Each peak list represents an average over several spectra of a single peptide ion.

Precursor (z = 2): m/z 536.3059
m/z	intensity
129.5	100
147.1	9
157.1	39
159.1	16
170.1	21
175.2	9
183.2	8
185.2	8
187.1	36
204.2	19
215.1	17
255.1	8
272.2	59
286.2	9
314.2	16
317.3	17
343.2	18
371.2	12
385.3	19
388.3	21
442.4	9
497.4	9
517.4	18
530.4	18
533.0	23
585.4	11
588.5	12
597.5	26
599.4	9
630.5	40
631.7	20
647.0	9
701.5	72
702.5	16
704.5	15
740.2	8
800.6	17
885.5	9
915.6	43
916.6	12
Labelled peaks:
y7	701.5
b3	272.2
y9	915.6
y6	630.5
b2	157.1
y2-NH3	187.1
y4	388.3
y6 isotope	631.7
y2	204.2
a4	343.2
y5	517.4
y8	800.6
y3	317.3
y7 isotope	702.5
y9 isotope	916.6
b4	371.2
y1	147.1
b5	442.4
Putative peptide: GVDVAIEALGK
Assignment confidence: high, 99%
Not ruled out: none found
Mods: none
Elemental formula: C47H82N12O16
Monoisotopic mass: 1070.5972 Da
Stretches of unproven order: G1-V2

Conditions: The origin of the sample is Zea mays. The fragmentation method was HCD. Expect fragment mass errors of up to 0.5 m/z.